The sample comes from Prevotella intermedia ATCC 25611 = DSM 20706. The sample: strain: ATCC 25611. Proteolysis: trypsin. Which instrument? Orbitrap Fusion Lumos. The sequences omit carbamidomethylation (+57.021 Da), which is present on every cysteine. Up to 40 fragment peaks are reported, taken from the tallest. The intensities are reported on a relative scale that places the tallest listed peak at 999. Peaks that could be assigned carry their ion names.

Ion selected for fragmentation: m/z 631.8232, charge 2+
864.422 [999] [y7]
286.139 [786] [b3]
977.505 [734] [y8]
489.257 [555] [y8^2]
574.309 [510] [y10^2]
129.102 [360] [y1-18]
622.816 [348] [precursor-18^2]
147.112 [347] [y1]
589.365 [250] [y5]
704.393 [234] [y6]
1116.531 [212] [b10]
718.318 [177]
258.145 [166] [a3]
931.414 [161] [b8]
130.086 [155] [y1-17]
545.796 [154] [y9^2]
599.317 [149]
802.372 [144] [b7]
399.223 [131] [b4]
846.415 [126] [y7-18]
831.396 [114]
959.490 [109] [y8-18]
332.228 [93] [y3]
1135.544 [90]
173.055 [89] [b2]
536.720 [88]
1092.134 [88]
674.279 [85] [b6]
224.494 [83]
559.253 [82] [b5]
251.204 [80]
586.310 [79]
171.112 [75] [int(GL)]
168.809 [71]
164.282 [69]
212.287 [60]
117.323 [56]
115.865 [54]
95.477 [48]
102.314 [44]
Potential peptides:
#1 DGLLCDKEGKK (confidence 0.98)
Chemical formula: C52H91N15O19S | Precursor mass error: -1.4 ppm | Share of listed intensity explained: 84% | Backbone bonds with an ion: 9 of 10 | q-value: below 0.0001 | Neutral mass: 1261.632 Da